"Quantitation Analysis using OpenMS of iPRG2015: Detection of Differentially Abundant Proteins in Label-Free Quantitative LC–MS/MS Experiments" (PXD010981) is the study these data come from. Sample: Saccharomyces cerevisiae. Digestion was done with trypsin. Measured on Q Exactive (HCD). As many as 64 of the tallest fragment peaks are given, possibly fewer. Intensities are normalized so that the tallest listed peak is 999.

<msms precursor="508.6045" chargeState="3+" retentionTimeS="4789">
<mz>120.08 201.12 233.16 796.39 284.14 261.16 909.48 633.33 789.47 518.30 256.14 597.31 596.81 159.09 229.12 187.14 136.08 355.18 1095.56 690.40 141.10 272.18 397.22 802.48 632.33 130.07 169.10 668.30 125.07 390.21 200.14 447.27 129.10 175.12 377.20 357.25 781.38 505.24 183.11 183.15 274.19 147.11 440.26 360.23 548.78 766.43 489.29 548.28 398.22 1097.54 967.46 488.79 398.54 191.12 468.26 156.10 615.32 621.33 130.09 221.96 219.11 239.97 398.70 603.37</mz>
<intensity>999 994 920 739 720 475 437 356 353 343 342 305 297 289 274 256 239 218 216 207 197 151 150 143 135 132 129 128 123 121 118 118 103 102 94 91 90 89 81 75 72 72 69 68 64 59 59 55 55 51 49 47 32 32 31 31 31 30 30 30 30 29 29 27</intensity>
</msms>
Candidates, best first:
- LFAPWIYDASGRK (very strong, 99%)
Mass error: -1.0 ppm
Matched intensity: 66%
Backbone bonds with an ion: 10 of 12
Measured neutral mass: 1522.792 Da
Order not shown by the fragments: L1-F2, G11-R12
Fragment ions:
- imm F, 120.08
- y1-H2O, 129.10
- y1-NH3, 130.09
- imm Y, 136.08
- int AP-CO, 141.10
- y1, 147.11
- imm W, 159.09
- int AP, 169.10
- int FA-CO, 191.12
- int FA, 219.11
- a2, 233.16
- int PW-CO, 256.14
- b2, 261.16
- int PW, 284.14
- int APW, 355.18
- y3, 360.23
- int PWI, 397.22
- y7^2+, 398.70
- y4, 447.27
- int APWI, 468.26
- y5, 518.30
- y9^2+, 548.28
- y9^2+ 13C, 548.78
- y10^2+, 596.81
- y10^2+ 13C, 597.31
- b5, 615.32
- y11^2+, 632.33
- y6, 633.33
- y7, 796.39
- y8, 909.48
- y9, 1095.56